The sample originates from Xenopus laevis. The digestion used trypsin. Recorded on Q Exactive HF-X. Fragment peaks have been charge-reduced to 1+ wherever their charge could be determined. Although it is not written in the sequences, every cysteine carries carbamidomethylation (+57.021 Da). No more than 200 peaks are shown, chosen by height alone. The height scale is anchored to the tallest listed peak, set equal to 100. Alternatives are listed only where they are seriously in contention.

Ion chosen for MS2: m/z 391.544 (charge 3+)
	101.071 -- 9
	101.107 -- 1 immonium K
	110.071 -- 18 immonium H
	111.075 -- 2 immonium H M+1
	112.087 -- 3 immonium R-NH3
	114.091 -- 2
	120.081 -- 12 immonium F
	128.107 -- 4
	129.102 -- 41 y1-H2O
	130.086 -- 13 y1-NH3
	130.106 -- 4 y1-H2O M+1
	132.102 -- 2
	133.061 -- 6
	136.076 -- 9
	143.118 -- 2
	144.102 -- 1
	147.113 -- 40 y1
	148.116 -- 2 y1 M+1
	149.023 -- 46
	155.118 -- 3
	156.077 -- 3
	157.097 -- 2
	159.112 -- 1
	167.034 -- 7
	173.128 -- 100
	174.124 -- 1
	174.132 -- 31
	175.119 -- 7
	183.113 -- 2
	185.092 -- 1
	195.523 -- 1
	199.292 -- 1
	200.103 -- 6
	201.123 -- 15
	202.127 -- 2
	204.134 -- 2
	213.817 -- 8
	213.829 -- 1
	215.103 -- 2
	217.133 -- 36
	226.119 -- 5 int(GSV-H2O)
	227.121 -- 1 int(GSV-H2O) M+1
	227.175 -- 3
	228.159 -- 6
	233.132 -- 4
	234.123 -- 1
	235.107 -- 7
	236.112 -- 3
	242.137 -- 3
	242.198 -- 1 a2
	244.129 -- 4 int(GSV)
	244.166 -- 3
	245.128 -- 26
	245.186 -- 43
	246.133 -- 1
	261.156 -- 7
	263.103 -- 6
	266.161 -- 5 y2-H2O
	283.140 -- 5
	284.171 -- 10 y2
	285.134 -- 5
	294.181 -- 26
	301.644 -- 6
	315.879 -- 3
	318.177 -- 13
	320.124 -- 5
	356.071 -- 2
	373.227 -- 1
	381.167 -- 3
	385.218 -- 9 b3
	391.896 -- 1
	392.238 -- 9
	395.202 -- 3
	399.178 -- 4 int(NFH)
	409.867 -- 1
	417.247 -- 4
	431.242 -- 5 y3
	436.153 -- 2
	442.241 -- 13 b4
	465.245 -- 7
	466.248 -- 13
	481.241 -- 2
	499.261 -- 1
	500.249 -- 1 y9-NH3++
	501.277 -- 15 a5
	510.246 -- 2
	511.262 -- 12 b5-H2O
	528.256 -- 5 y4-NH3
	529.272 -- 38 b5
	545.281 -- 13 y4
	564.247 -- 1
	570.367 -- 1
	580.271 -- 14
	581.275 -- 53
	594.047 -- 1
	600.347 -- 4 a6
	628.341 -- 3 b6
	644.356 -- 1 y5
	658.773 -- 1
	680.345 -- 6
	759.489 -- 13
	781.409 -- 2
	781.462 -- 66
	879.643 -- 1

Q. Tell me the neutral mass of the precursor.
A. Computed: 1171.610 Da. Method: (m/z − 1.00728) × 3.

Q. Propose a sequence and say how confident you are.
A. RLDGSVNFHK (99%)

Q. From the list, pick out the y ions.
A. y1, y2, y3, y4 and y5.